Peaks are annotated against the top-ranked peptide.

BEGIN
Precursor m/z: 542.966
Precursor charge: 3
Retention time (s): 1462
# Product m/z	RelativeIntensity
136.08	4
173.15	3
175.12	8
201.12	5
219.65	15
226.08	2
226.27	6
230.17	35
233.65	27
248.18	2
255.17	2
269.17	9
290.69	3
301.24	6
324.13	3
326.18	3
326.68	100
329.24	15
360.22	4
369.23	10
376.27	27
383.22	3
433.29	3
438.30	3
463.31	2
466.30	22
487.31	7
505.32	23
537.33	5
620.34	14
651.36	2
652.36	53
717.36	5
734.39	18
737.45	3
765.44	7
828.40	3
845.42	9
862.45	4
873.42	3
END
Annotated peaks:
376.27,y1 +K[+229.1629]
505.32,y2 +E
620.34,y3 +D
734.39,y4 +N
862.45,y5 +Q
329.24,b1 +[+229.1629]-V
466.30,b2 +H
233.65,b2^2+
537.33,b3 +A
269.17,b3^2+
652.36,b4 +D
326.68,b4^2+
765.44,b5 +I
383.22,b5^2+
487.31,y2-H2O
717.36,y4-NH3
845.42,y5-NH3
301.24,a1
438.30,a2
737.45,a5
324.13,internal HAD
230.17,whole tag
Matches:
1. [+229.1629]-VHADIQNDEK[+229.1629] (99%)
Calculated monoisotopic mass: 1625.8779 Da | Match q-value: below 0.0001 | Precursor neutral mass: 1625.876 Da | Residues whose order the peaks leave open: none

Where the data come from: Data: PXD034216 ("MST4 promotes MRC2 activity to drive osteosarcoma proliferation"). Source species: Homo sapiens. Sample conditions: strain: SaOS-2; material: osteosarcoma cells; tmt mix: MST4 overexpression and empty vector control, three replicates each. The enzyme used for digestion was trypsin. The instrument was Orbitrap Fusion, and the fragmentation method was HCD.